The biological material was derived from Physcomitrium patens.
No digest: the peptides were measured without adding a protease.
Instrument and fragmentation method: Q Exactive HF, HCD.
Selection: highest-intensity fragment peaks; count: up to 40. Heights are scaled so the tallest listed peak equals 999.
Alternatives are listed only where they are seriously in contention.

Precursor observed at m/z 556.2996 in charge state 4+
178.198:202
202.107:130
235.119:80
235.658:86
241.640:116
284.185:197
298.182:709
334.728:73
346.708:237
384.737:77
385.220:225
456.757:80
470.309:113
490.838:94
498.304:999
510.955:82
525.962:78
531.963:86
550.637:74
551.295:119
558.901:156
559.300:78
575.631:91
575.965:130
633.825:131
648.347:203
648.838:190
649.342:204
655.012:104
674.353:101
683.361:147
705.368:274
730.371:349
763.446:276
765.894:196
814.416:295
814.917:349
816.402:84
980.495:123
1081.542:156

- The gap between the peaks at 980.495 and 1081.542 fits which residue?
  A difference of 101.047 is observed; it matches threonine (T), residue mass 101.048.

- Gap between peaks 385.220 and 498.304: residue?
  The separation is 113.084, consistent with leucine or isoleucine (L/I) at residue mass 113.084.

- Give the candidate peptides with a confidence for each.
  DLRIPPAYSKTFQGPPHGIQ (prob. 0.99)

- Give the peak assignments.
  235.119,int. PH
298.182,b5²⁺
346.708,b6²⁺
385.220,b3
470.309,a4
498.304,b4
551.295,y5
575.631,y16³⁺
575.965,y16³⁺+i
648.347,y6
648.838,y12²⁺
649.342,y12²⁺+i
655.012,b18³⁺
705.368,y7
730.371,y13²⁺
763.446,b7
765.894,y14²⁺
814.416,y15²⁺
814.917,y15²⁺+i
816.402,y8-NH3
980.495,y9
1081.542,y10

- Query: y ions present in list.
  y5, y6, y7, y9, y10, y12, y13, y14, y15 and y16.

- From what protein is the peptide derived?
  Ribulose bisphosphate carboxylase large chain (rbcL, P34915), residues 137 to 156.